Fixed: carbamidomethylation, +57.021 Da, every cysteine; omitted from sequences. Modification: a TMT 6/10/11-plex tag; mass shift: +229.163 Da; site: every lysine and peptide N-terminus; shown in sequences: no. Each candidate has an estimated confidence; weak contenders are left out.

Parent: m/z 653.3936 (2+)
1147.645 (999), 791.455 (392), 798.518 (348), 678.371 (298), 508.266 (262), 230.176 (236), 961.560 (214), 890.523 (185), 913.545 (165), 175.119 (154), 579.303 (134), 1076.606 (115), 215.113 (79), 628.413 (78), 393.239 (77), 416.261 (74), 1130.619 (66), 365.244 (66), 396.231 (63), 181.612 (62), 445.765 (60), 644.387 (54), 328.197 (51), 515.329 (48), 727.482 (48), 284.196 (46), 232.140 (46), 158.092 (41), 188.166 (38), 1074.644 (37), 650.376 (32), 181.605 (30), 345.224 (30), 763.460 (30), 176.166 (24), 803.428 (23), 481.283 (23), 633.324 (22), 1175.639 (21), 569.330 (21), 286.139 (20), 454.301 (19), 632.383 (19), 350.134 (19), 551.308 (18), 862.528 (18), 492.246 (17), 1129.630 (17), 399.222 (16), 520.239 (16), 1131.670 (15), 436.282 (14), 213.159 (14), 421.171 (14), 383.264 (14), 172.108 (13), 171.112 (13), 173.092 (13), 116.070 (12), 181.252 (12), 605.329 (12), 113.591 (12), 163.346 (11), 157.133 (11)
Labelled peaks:
158.092  y1-NH3
171.112  int(AV)
175.119  y1
213.159  int(VL)
215.113  y2-NH3
232.140  y2
284.196  int(AVL)
286.139  int(DAV)
328.197  y3-NH3
345.224  y3
365.244  a1
383.264  int(AVLV)
393.239  b1
399.222  int(DAVL)
416.261  y4
508.266  b2
515.329  y5
551.308  a3
579.303  b3
628.413  y6
644.387  precursor-H2O^2+
650.376  a4
678.371  b4
727.482  y7
763.460  a5
791.455  b5
798.518  y8
862.528  a6
890.523  b6
913.545  y9
961.560  b7
1074.644  b8
1131.670  b9
Top hit: YDAVLVAIGR (confidence 0.99)
Elemental formula: C57[13C]4H101N14[15N]O16
Precursor mass error: +5.4 ppm
Matched intensity: 61%
Bond coverage: 9 of 9
Species: Escherichia coli

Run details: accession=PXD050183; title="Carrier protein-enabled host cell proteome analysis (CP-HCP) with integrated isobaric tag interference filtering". This one is from Escherichia coli. The sample: strain: DH5-alpha; material: cell lysate digest; medium: LB broth. Protein digestion was performed with trypsin. The instrument in this experiment was Orbitrap Fusion; ions were fragmented by HCD.